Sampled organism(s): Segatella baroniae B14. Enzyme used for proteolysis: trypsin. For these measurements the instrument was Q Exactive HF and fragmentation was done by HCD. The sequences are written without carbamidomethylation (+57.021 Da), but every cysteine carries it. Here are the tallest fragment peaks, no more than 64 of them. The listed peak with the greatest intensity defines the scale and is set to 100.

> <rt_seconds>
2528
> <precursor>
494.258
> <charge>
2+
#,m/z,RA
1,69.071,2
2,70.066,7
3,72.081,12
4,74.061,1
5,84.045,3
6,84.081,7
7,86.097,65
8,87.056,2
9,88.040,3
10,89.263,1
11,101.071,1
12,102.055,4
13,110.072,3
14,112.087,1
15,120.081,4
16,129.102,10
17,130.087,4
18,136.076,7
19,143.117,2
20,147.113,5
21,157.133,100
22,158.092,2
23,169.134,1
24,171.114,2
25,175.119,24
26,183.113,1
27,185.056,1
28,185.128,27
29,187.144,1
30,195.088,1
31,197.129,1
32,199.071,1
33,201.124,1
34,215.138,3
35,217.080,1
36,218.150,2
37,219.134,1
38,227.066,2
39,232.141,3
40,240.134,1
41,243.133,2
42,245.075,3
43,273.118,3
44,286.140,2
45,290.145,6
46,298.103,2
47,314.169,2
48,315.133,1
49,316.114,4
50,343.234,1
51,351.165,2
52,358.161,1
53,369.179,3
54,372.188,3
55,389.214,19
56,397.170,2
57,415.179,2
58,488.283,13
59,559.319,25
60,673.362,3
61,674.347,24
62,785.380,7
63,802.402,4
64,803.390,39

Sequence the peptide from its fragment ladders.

Taking the precursor at m/z 494.258 with its charge of 2+, we get a neutral mass of 986.501 Da.

The y series is read from the C-terminus and starts from water plus a proton (19.018):
y1 175.119: +156.101 = R
y2 290.145: +115.026 = D
y3 389.214: +99.069 = V
y4 488.283: +99.069 = V
y5 559.319: +71.036 = A
y6 674.347: +115.028 = perhaps D
y7 803.390: +129.043 = E
What remains between the final y ion and the whole peptide (MH+)? 184.12 = a gap consistent with A + L/I

The b series goes from the N-terminus, and its starting value is a proton (1.007):
b2 185.128: +184.121 = a gap consistent with A + L/I
b3 314.169: +129.041 = E

From these steps alone: <gap 184.121>E<gap 115.028>AVVDR.

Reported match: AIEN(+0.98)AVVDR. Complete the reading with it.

AI weighs 184.121, for the gap of 184.121.
N(+0.98) weighs 115.027, for the gap of 115.028.
Calculated mass 986.503 Da; observed 986.501 Da.

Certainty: almost certain
Fragment assignments: 157.133 is a2, 86.097 is L/I immonium, 803.390 is y7, 185.128 is b2, 559.319 is y5, 175.119 is y1, 674.347 is y6, 389.214 is y3, 488.283 is y4, 72.081 is V immonium, 785.380 is y7-H2O, 290.145 is y2, 102.055 is E immonium, 316.114 is internal-EN(+0.98)A, 84.045 is E-H2O immonium, 215.138 is internal-IE-CO, 372.188 is y3-NH3, 273.118 is y2-NH3, 245.075 is internal-EN(+0.98), 88.040 is D immonium, 243.133 is internal-IE, 298.103 is internal-EN(+0.98)A-H2O, 286.140 is internal-N(+0.98)AV, 314.169 is b3, 415.179 is internal-EN(+0.98)AV, 158.092 is y1-NH3, 143.117 is internal-AV-CO, 227.066 is internal-EN(+0.98)-H2O, 171.114 is internal-AV, 217.080 is internal-EN(+0.98)-CO, 112.087 is R-NH3 immonium, 358.161 is internal-IEN(+0.98)